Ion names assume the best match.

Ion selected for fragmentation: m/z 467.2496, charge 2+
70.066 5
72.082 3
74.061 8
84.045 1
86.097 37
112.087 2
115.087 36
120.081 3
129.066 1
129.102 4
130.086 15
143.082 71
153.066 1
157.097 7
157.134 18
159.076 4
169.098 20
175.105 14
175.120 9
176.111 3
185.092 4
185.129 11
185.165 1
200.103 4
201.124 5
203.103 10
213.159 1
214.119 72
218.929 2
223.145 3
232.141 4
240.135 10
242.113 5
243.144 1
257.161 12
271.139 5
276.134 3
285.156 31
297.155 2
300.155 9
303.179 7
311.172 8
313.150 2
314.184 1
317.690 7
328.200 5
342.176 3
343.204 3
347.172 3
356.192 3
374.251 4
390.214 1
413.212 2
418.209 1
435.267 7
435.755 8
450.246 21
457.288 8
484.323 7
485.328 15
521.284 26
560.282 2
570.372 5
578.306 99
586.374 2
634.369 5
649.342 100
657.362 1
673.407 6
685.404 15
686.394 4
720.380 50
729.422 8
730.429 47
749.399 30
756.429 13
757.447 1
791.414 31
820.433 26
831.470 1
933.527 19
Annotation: 175.120: y1 +R, 232.141: y2 +G, 303.179: y3 +A, 450.246: y4 +F, 521.284: y5 +A, 578.306: y6 +G, 649.342: y7 +A, 720.380: y8 +A, 791.414: y9 +A, 143.082: b2 +AA, 214.119: b3 +A, 285.156: b4 +A, 356.192: b5 +A, 413.212: b6 +G, 115.087: a2, 257.161: a4, 328.200: a5, 129.066: internal AG, 200.103: internal AAG, 271.139: internal AAAG, 276.134: internal GAF, 347.172: internal AGAF, 112.087: R-NH3 immonium, 120.081: F immonium
Likeliest peptide: AAAAAGAFAGR [99%]
Modifications: none
Theoretical neutral mass: 932.4828 Da
Intensity explained: 56%
Bonds covered: 9 of 10
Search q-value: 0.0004
Protein match: Solute carrier family 15 member 4 (SLC15A4, Q8N697)
Location: 23-33
Species: Homo sapiens
Order taken from the database: none

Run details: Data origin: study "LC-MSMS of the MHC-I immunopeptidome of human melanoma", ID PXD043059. Sample: Homo sapiens. There was no protease digestion in this experiment. Tandem mass spectra were obtained on orbitrap.